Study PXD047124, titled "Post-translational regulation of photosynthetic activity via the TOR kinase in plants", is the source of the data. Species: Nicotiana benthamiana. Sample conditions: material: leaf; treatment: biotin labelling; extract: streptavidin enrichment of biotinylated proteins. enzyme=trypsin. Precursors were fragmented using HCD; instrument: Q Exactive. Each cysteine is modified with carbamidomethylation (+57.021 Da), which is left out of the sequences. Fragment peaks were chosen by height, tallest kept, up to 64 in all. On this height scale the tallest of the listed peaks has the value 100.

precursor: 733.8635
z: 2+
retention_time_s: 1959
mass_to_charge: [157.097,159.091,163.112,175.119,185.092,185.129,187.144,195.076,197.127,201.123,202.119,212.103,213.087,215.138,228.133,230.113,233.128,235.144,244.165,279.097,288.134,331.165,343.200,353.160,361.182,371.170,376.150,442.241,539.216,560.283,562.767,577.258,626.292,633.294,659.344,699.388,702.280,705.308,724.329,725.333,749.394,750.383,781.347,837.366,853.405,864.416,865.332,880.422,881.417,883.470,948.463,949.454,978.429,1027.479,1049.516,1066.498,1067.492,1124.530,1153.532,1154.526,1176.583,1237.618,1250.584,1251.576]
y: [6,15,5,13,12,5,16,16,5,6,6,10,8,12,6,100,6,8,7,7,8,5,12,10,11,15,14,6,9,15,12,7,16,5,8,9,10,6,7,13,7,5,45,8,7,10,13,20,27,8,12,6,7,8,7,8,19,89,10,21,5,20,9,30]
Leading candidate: TQLPYDYYYLK
Chance of being right: 0.99
Lower-ranked matches: none close
Modified residues: none
Elemental formula: C72H99N13O20
Theoretical neutral mass: 1465.7129 Da
Error: -0.3 ppm
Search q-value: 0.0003
Precursor neutral mass: 1465.712 Da
Order taken from the database: T1-Q2, Y8-K11
Ion assignments: 749.394 y5; 864.416 y6; 1027.479 y7; 1124.530 y8; 562.767 y8(2+); 1237.618 y9; 230.113 b2; 343.200 b3; 881.417 b7; 212.103 b2-H2O; 213.087 b2-NH3; 202.119 a2; 376.150 internal PYD; 539.216 internal PYDY; 702.280 internal PYDYY